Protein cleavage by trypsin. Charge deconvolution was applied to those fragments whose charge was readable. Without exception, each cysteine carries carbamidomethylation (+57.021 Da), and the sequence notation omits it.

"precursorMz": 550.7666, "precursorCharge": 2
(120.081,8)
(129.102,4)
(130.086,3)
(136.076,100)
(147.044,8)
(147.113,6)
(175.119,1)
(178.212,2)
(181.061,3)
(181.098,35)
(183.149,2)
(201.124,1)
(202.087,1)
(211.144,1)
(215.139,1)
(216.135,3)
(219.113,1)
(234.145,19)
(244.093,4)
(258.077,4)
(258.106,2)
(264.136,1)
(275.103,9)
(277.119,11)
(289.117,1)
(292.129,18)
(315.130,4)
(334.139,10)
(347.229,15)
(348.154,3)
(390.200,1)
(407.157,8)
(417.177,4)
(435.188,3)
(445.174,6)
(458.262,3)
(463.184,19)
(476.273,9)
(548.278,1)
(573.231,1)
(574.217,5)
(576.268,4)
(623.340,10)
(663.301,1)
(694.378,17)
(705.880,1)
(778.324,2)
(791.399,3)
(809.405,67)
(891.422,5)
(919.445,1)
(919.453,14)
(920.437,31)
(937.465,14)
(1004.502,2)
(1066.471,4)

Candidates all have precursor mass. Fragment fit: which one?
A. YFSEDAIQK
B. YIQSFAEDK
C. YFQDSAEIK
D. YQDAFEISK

Choice D (YQDAFEISK). The b and y ion matches total 2 for A, 2 for B, 2 for C and 10 for D.

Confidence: high
Peaks accounted for: [(120.081, "imm(F)"), (129.102, "y1-H2O"), (130.086, "y1-NH3"), (136.076, "imm(Y)"), (147.113, "y1"), (201.124, "int IS"), (216.135, "y2-H2O"), (219.113, "int AF"), (234.145, "y2"), (244.093, "int QD"), (264.136, "a2"), (275.103, "b2-NH3"), (277.119, "int FE"), (292.129, "b2"), (315.130, "int QDA"), (334.139, "int DAF"), (347.229, "y3"), (348.154, "int AFE"), (390.200, "int FEI"), (407.157, "b3"), (458.262, "y4-H2O"), (463.184, "int DAFE"), (476.273, "y4"), (623.340, "y5"), (694.378, "y6"), (791.399, "y7-H2O"), (809.405, "y7"), (919.453, "y8-H2O"), (920.437, "y8-NH3"), (937.465, "y8")]